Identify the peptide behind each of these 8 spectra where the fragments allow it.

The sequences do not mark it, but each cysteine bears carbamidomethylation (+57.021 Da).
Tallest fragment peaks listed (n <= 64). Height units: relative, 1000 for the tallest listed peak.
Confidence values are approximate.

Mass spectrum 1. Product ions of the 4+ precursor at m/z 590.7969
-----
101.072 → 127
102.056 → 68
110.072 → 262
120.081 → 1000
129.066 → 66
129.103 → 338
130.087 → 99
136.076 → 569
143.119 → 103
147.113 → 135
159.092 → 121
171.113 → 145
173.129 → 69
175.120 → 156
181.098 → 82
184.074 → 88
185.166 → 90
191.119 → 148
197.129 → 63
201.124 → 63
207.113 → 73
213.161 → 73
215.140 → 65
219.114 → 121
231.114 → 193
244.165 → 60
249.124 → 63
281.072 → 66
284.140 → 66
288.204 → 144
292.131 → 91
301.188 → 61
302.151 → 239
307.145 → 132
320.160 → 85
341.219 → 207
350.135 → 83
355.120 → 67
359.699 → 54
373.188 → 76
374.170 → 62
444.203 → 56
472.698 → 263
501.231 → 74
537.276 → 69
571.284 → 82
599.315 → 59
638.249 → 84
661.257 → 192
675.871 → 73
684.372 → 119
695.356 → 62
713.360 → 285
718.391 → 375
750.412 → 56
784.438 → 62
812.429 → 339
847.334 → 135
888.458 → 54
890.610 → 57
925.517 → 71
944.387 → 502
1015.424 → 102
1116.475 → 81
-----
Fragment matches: {"101.072": "a2", "110.072": "immonium H", "120.081": "immonium F", "129.066": "b2", "129.103": "y1-H2O", "130.087": "y1-NH3", "143.119": "IG-CO internal", "147.113": "y1", "159.092": "immonium W", "171.113": "IG internal", "185.166": "VL-CO internal", "191.119": "AF-CO internal", "213.161": "VL internal", "219.114": "AF internal", "231.114": "FT-H2O internal", "249.124": "FT internal", "284.140": "PW internal", "302.151": "AFT-H2O internal", "307.145": "y2", "320.160": "AFT internal", "355.120": "CGH internal", "444.203": "y3", "472.698": "y7²⁺", "501.231": "y4", "599.315": "b7", "638.249": "PWCGH internal", "661.257": "y5", "695.356": "b8-H2O", "713.360": "b8", "784.438": "a9", "812.429": "b9", "847.334": "y6", "925.517": "b10", "944.387": "y7", "1015.424": "y8", "1116.475": "y9"}
Shortlist:
* GAIGGDKNVLVAFTAPWCGHCK as its M+2 isotope [0.99]
Cleavages seen: 14 of 21 | Precursor neutral mass: 2359.158 Da (M+2 peak) | Order taken from the database: G1-A2, I3-K7, V11-F13

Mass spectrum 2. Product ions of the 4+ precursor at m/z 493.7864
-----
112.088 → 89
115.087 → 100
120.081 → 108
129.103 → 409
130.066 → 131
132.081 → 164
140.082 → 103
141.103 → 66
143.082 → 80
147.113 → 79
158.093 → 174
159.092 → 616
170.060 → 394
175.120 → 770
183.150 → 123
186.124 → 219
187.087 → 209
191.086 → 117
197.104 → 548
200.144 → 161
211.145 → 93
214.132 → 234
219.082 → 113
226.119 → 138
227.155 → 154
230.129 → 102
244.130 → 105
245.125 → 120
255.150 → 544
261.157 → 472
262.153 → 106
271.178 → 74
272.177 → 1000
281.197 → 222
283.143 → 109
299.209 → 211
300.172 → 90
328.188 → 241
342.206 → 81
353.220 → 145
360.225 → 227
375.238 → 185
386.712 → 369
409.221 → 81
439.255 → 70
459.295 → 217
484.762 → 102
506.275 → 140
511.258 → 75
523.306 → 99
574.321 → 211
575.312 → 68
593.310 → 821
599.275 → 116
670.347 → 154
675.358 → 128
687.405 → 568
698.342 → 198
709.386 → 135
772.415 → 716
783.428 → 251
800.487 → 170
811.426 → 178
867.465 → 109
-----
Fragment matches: {"112.088": "immonium R-NH3", "141.103": "b3-H2O²⁺", "158.093": "y1-NH3", "175.120": "y1", "186.124": "b2", "245.125": "y2-NH3", "262.153": "y2", "281.197": "b3-H2O", "299.209": "b3", "342.206": "IID internal", "360.225": "b7-H2O²⁺", "375.238": "y3", "439.255": "PIID internal", "506.275": "y4", "574.321": "b11-H2O²⁺", "593.310": "y5", "675.358": "y6-NH3"}
Shortlist:
* GKLPIIDKEGNLVSMISR as its M+2 isotope [0.85]
Cleavages seen: 7 of 17 | Precursor neutral mass: 1971.116 Da (M+2 peak) | Order taken from the database: G1-K2, P4-V13

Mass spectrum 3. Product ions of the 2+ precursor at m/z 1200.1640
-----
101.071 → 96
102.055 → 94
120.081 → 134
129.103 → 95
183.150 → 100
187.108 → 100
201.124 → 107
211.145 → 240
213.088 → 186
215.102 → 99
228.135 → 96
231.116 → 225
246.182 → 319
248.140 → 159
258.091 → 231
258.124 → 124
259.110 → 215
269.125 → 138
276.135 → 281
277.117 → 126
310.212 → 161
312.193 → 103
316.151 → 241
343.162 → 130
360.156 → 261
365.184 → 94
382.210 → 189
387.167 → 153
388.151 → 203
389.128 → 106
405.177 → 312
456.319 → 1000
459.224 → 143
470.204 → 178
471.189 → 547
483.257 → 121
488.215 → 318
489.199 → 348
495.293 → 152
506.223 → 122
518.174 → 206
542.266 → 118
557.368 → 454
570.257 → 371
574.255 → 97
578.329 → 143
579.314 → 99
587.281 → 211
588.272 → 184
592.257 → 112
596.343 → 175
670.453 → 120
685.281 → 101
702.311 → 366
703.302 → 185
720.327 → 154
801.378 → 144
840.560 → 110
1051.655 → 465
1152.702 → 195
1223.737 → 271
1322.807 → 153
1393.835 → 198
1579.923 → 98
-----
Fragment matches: {"101.071": "a1", "102.055": "immonium E", "120.081": "immonium F", "129.103": "y1-H2O", "183.150": "PI-CO internal", "187.108": "VS internal", "201.124": "TV internal", "211.145": "PI internal", "215.102": "VD internal", "246.182": "y2", "248.140": "a2", "258.124": "b2-H2O", "259.110": "b2-NH3", "269.125": "PNG internal", "276.135": "b2", "277.117": "FE internal", "310.212": "PIV internal", "312.193": "ITP internal", "316.151": "TVD internal", "382.210": "PNGL internal", "387.167": "b3-H2O", "388.151": "b3-NH3", "405.177": "b3", "456.319": "y4", "488.215": "b4-H2O", "489.199": "b4-NH3", "495.293": "PNGLI internal", "506.223": "b4", "557.368": "y5", "587.281": "b5-H2O", "588.272": "b5-NH3", "596.343": "PNGLIT internal", "670.453": "y6", "702.311": "b6-H2O", "703.302": "b6-NH3", "720.327": "b6", "801.378": "b7-H2O", "840.560": "y8", "1051.655": "y10", "1152.702": "y11", "1223.737": "y12", "1322.807": "y13", "1393.835": "y14"}
Shortlist:
* QFETVDVSVAVATPNGLITPIVK as its M+1 isotope [0.99]
Cleavages seen: 14 of 22 | Precursor neutral mass: 2398.313 Da (M+1 peak) | Order taken from the database: Q1-F2, V5-D6, V7-V9, P14-N15, G16-L17, P20-I21, V22-K23

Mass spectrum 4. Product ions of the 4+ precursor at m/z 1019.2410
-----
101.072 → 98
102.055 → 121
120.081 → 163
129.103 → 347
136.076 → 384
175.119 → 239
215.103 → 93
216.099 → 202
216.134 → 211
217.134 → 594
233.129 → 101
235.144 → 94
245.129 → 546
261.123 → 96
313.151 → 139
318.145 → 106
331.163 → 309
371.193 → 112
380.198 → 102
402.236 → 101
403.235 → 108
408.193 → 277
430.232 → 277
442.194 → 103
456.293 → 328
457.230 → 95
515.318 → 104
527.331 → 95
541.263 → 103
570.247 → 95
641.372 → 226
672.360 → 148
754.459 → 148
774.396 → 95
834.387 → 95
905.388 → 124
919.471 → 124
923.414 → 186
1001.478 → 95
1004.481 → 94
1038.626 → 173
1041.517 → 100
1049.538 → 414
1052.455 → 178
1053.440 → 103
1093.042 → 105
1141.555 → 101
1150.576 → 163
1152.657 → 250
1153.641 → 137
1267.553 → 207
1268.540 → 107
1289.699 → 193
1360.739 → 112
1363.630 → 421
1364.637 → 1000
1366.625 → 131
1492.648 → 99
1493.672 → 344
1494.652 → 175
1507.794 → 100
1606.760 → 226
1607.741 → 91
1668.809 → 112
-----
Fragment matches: {"101.072": "immonium Q", "102.055": "immonium E", "120.081": "immonium F", "136.076": "immonium Y", "175.119": "y1", "233.129": "a2", "261.123": "b2", "313.151": "SQP internal", "318.145": "PYG internal", "331.163": "TAGT internal", "408.193": "PFY internal", "442.194": "ESQP internal", "456.293": "y4", "527.331": "y5", "641.372": "y6", "672.360": "y13-NH3²⁺", "754.459": "y7", "905.388": "b10-H2O", "919.471": "y17²⁺", "923.414": "b10", "1038.626": "y10", "1049.538": "y19²⁺", "1052.455": "b11", "1093.042": "y20²⁺", "1141.555": "y21-NH3²⁺", "1152.657": "y11", "1267.553": "b13", "1289.699": "y12", "1360.739": "y13", "1493.672": "b15-H2O", "1494.652": "b15-NH3", "1507.794": "y14"}
Shortlist:
* YPTAGTSSSAESQPFYVNSPYGICFAHNGNLINAPALR as its M+2 isotope [0.60]
* YPTAGTSSSAESQPFYVN[+0.9840]SPYGICFAHNGNLINAPALR as its M+1 isotope [0.30]
The extra dalton could be deamidation or an isotope peak.
Precursor neutral mass: 4072.935 Da (M+2 peak)

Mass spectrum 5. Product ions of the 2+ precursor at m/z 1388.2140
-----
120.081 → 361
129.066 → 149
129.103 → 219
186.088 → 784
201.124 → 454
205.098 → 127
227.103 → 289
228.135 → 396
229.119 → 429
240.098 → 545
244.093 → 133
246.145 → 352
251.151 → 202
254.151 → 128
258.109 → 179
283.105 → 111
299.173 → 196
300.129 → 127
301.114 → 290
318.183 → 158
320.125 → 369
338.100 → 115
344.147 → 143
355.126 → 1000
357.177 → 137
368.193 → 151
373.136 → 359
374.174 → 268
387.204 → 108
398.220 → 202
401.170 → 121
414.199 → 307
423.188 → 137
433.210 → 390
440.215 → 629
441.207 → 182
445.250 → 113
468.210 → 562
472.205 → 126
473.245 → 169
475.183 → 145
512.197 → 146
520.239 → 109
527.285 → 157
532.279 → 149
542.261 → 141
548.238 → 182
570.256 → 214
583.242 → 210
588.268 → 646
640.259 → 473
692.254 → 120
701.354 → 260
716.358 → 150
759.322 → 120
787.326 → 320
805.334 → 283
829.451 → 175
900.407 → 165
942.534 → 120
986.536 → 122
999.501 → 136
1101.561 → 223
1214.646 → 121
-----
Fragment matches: {"120.081": "immonium F", "186.088": "GGA internal", "228.135": "y2-H2O", "229.119": "y2-NH3", "240.098": "b2-H2O", "246.145": "y2", "258.109": "b2", "299.173": "y3-H2O", "300.129": "NAN internal", "318.183": "GFL internal", "320.125": "DGF internal", "344.147": "DID internal", "355.126": "b3-H2O", "357.177": "QDI internal", "373.136": "b3", "374.174": "PEF internal", "401.170": "DIDG internal", "414.199": "y4-NH3", "433.210": "IDGF internal", "468.210": "b4-H2O", "472.205": "QDID internal", "527.285": "y5-NH3", "583.242": "b5-H2O", "588.268": "PEFVD internal", "640.259": "b6-H2O", "701.354": "PEFVDI internal", "787.326": "b7-H2O", "805.334": "b7", "900.407": "b8-H2O"}
Shortlist:
* EQDIDGFLVGGASLKPEFVDIINANL as its M+1 isotope [0.35]
* EQDIDGFLVGGASLKPEFVDIIN[+0.9840]ANL [0.20]
The extra dalton could be deamidation or an isotope peak.
Precursor neutral mass: 2774.413 Da (M+1 peak)

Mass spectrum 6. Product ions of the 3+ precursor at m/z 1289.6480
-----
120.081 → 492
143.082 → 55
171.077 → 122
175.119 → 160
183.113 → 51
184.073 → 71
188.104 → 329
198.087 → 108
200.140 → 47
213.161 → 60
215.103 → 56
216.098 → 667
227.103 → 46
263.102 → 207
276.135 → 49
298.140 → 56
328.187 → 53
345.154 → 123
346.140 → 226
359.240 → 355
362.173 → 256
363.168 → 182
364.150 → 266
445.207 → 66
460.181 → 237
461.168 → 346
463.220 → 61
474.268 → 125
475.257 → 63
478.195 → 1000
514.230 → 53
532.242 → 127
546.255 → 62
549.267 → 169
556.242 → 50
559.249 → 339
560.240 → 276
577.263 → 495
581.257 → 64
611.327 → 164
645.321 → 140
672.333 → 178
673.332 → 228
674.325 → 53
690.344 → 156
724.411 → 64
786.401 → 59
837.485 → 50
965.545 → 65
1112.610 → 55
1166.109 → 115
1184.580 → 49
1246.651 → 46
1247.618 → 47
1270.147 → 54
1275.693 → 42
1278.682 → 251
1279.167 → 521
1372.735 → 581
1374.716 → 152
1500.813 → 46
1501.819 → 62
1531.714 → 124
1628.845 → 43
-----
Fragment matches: {"120.081": "immonium F", "175.119": "y1", "188.104": "a2", "198.087": "b2-H2O", "213.161": "VI internal", "215.103": "DV internal", "216.098": "b2", "227.103": "PE internal", "263.102": "FD internal", "276.135": "FQ internal", "298.140": "PAE internal", "328.187": "DVI internal", "345.154": "b3-H2O", "346.140": "b3-NH3", "359.240": "y3", "362.173": "FDV internal", "363.168": "b3", "364.150": "TFD internal", "460.181": "b4-H2O", "461.168": "b4-NH3", "463.220": "TFDV internal", "474.268": "y4", "475.257": "FDVI internal", "478.195": "b4", "549.267": "a5", "559.249": "b5-H2O", "560.240": "b5-NH3", "577.263": "b5", "581.257": "PEGPAE internal", "611.327": "y5", "645.321": "PAESLF internal", "672.333": "b6-H2O", "673.332": "b6-NH3", "690.344": "b6", "724.411": "y6", "786.401": "b7-NH3", "837.485": "y7", "965.545": "y8", "1112.610": "y9", "1166.109": "y20²⁺", "1270.147": "y22-H2O²⁺", "1275.693": "y10", "1279.167": "y22²⁺", "1372.735": "y11", "1500.813": "y12", "1501.819": "y12 M+1"}
Shortlist:
* NTFDVIITDSSDPEGPAESLFQ[+0.9840]KPYFQLLHDALR as its M+2 isotope [0.55]
* NTFDVIITDSSDPEGPAESLFQKPYFQLLHDALR as its M+3 isotope [0.30]
The extra dalton could be deamidation or an isotope peak.
Precursor neutral mass: 3865.922 Da (M+2 peak)

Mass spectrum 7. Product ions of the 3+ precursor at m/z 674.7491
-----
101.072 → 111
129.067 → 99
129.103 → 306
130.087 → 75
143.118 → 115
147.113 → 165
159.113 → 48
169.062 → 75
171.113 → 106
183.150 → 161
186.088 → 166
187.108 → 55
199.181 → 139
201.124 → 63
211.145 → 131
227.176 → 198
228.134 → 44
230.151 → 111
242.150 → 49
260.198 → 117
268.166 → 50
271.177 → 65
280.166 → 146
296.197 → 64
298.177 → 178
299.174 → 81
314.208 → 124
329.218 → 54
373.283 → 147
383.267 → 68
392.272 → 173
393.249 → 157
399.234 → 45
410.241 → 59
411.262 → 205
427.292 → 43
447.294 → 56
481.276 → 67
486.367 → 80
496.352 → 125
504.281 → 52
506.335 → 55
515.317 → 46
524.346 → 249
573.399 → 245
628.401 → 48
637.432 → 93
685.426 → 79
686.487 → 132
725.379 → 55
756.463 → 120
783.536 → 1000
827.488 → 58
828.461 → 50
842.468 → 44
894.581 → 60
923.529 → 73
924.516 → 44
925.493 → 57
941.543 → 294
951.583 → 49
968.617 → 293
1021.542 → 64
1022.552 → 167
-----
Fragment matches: {"101.072": "immonium Q", "129.067": "GA internal", "129.103": "y1-H2O", "130.087": "y1-NH3", "143.118": "LG-CO internal", "147.113": "y1", "159.113": "VS-CO internal", "171.113": "LG internal", "183.150": "PL-CO internal", "186.088": "GQ internal", "187.108": "VS internal", "199.181": "LL-CO internal", "201.124": "LS internal", "211.145": "PL internal", "227.176": "LL internal", "228.134": "GGI internal", "230.151": "b2", "242.150": "LGA internal", "260.198": "y2", "280.166": "PLS-H2O internal", "296.197": "LSL-H2O internal", "298.177": "PLS internal", "299.174": "IGQ internal", "314.208": "LSL internal", "329.218": "b3", "373.283": "y3", "383.267": "y7-H2O²⁺", "392.272": "y7²⁺", "411.262": "PLSL internal", "427.292": "LSLL internal", "447.294": "y8-H2O²⁺", "486.367": "y4", "515.317": "b5", "524.346": "PLSLL internal", "573.399": "y5", "628.401": "b6", "637.432": "PLSLLL internal", "685.426": "b7", "686.487": "y6", "756.463": "b8", "783.536": "y7", "923.529": "b11-H2O", "924.516": "b11-NH3", "941.543": "b11", "951.583": "y9-NH3", "968.617": "y9"}
Shortlist:
* TKVSVLGAAGGIGQPLSLLLK [0.99]
Cleavages seen: 15 of 20 | Precursor neutral mass: 2021.225 Da | Order taken from the database: T1-K2, S4-V5, A9-G11, G13-Q14

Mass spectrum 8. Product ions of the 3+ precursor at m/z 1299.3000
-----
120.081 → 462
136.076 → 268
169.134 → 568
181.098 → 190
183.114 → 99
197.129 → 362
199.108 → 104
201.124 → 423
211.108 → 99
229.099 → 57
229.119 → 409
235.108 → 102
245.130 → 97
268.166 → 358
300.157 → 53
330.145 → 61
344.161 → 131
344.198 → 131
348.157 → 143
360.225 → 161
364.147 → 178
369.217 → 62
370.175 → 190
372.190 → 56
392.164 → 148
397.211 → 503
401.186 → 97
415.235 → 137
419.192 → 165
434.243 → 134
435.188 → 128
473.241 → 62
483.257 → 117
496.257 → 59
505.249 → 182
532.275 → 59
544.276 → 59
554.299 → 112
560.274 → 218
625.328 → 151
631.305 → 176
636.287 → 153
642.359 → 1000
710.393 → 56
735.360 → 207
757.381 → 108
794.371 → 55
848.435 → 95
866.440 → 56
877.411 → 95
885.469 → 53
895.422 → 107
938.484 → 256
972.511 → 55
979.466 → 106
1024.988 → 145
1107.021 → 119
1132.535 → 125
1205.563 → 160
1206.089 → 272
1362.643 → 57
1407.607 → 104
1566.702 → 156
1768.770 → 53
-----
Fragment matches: {"120.081": "immonium F", "136.076": "immonium Y", "201.124": "a2", "211.108": "b2-H2O", "229.119": "b2", "268.166": "PVA internal", "300.157": "VAE internal", "330.145": "YPS-H2O internal", "344.198": "VFP internal", "348.157": "YPS internal", "360.225": "y3", "364.147": "AEY internal", "415.235": "FPVA internal", "434.243": "y8-H2O²⁺", "435.188": "AEYA internal", "473.241": "b4", "483.257": "PSGQI internal", "554.299": "b5-H2O", "625.328": "b6-H2O", "631.305": "PVAEYA internal", "642.359": "y6", "757.381": "y7", "885.469": "y8", "895.422": "y16-H2O²⁺", "972.511": "y9", "1024.988": "y19²⁺", "1132.535": "y10", "1205.563": "y22²⁺", "1362.643": "y12"}
Shortlist:
* EVFPVAEYAYTTIPTYPSGQIGFMVCSKDPNANVK as its M+2 isotope [0.90]
Cleavages seen: 11 of 34 | Precursor neutral mass: 3894.878 Da (M+2 peak) | Order taken from the database: E1-V2, F3-P4, V5-I13, P14-Y16, P17-F23, M24-V25, P30-A32, N33-K35

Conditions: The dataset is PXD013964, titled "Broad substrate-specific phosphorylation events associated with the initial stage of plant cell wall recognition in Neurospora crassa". This sample is of Neurospora crassa origin. Sample conditions: strain: FGSC 2489; genotype: wild type; medium: Vogel's salts, pre-grown on 2% sucrose; treatment: D-xylose; dose: 2 mM; time: 2 minute. Digestion of the proteins employed trypsin. Note that the instrument was Q Exactive.